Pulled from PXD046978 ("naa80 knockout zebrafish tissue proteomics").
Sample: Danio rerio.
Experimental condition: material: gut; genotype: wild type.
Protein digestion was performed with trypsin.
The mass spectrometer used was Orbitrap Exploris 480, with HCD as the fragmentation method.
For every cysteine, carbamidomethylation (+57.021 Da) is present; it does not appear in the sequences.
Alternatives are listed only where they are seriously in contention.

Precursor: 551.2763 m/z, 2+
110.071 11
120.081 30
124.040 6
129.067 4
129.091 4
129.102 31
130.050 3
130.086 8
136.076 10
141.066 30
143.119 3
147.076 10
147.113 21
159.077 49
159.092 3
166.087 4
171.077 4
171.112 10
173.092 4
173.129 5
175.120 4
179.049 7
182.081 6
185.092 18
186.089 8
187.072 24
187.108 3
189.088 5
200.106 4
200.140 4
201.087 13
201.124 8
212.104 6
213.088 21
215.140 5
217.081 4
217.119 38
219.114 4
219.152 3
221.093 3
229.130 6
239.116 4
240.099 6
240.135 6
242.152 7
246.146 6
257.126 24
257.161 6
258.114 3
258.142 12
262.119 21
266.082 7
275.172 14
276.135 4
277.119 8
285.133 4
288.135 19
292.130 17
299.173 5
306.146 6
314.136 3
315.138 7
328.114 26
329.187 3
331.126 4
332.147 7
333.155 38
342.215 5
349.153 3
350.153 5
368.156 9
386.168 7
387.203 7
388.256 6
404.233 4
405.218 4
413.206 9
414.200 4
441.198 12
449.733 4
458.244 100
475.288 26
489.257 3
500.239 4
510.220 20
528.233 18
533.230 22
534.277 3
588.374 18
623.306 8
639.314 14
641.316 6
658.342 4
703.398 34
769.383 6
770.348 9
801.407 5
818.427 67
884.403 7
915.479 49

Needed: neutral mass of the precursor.
The value is 1100.538 Da, the product of (m/z − 1.00728) and 2.

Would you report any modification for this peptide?
No.

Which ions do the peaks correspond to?
y1-H2O+ at 129.102 | y1-NH3+ at 130.086 | y1+ at 147.113 | a2+ at 159.077 | b2+ at 187.072 | y2-H2O+ at 257.161 | y2+ at 275.172 | int. PDD at 328.114 | y3+ at 388.256 | int. PDDI at 441.198 | y8-NH3++ at 449.733 | y8++ at 458.244 | y4+ at 475.288 | int. PDDIS at 528.233 | y5+ at 588.374 | int. PDDISI at 641.316 | y6+ at 703.398 | y7-NH3+ at 801.407 | y7+ at 818.427 | y8+ at 915.479

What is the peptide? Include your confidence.
1. GEPDDISIQK, 0.99

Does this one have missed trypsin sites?
It has none.

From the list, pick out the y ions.
y1, y2, y3, y4, y5, y6, y7 and y8.

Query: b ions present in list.
b2.